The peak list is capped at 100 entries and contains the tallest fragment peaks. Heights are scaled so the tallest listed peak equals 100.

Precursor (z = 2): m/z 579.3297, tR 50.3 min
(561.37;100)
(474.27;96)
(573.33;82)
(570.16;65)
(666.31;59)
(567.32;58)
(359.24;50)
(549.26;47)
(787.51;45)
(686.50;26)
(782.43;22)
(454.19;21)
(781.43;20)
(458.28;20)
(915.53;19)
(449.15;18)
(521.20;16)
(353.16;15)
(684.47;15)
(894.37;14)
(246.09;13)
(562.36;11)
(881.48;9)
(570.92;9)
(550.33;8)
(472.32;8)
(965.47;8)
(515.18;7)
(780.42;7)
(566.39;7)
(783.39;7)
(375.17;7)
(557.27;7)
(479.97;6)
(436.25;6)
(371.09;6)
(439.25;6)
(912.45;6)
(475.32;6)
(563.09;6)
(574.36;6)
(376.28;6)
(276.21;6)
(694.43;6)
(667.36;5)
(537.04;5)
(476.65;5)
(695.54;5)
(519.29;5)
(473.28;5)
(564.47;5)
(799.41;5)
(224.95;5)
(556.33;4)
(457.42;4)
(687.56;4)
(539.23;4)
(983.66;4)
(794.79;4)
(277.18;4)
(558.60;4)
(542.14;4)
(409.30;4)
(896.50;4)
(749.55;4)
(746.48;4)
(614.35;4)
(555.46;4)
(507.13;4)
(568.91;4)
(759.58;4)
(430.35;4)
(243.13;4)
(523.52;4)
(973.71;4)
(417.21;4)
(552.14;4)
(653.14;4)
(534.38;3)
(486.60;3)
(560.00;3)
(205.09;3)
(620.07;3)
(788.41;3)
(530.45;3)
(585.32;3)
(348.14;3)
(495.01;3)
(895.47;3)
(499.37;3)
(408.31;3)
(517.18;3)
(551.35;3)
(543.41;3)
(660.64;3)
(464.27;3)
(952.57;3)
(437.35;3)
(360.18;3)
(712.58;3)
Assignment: ELQTLVDIAR
Probability correct: 99%
PTMs: none | Calculated mass: 1156.6452 Da | Precursor mass error: -0.3 ppm | Intensity explained: 57% | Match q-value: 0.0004 | Observed mass: 1156.645 Da | Stretches of unproven order: E1-L2, A9-R10
Ions assigned: b2+ = 243.13, y2+ = 246.09, b3-H2O+ = 353.16, y3+ = 359.24, y3+ M+1 = 360.18, b4-H2O+ = 454.19, y8++ = 458.28, b4+ = 472.32, y4+ = 474.27, y4+ M+1 = 475.32, y5-NH3+ = 556.33, b5-H2O+ = 567.32, precursor-H2O++ = 570.16, y5+ = 573.33, y5+ M+1 = 574.36, b5+ = 585.32, b6-H2O+ = 666.31, b6+ = 684.47, y6+ = 686.50, y6+ M+1 = 687.56, b7-H2O+ = 781.43, b7-NH3+ = 782.43, b7-NH3+ M+1 = 783.39, y7+ = 787.51, y7+ M+1 = 788.41, b7+ = 799.41, b8+ = 912.45, y8+ = 915.53

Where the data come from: Sample details: run type: fraction series; organism: Methanosaeta and Candidatus Velamenicoccus archaeovorus (enrichment culture); material: cells; medium: methanogenic medium with limonene as carbon source; fraction: gel slice 01. Digestion protease: trypsin. Data were collected with CID fragmentation on LTQ Orbitrap Velos. The fragment scans are low resolution (about ±0.5 m/z).